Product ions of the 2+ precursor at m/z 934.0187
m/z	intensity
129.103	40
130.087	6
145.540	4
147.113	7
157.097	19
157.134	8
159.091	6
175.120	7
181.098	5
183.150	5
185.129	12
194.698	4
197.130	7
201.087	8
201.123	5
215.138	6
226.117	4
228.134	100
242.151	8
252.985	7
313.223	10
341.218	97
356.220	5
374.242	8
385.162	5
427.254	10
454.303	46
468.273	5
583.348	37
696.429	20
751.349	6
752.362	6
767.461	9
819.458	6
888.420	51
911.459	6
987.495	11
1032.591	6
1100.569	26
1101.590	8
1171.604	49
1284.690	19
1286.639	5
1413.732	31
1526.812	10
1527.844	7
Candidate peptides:
* [Carbamyl]-LALLEIALVHFDDLNK (high, 90%)
Formula: C86H139N21O25
Error: -1.2 ppm
Explained intensity: 82%
Backbone bonds with an ion: 11 of 15
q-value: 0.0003
Organism: Nematostella vectensis
Order taken from the database: H10-D13, L14-N15
Annotated peaks: 228.134 is b2 | 341.218 is b3 | 888.420 is y7 | 1171.604 is y10 | 454.303 is b4 | 129.103 is a1 | 583.348 is b5 | 1413.732 is y12 | 1100.569 is y9 | 696.429 is b6 | 1284.690 is y11 | 157.097 is b1 | 185.129 is int AL | 987.495 is y8 | 313.223 is a3 | 1526.812 is y13 | 427.254 is int ALLE | 767.461 is b7 | 374.242 is y3 | 157.134 is int AL-CO | 147.113 is y1 | 130.087 is y1-NH3 | 356.220 is int LLE

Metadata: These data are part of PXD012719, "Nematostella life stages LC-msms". The origin of the sample is Nematostella vectensis. Protein digestion was performed with trypsin. Acquired on Q Exactive with HCD.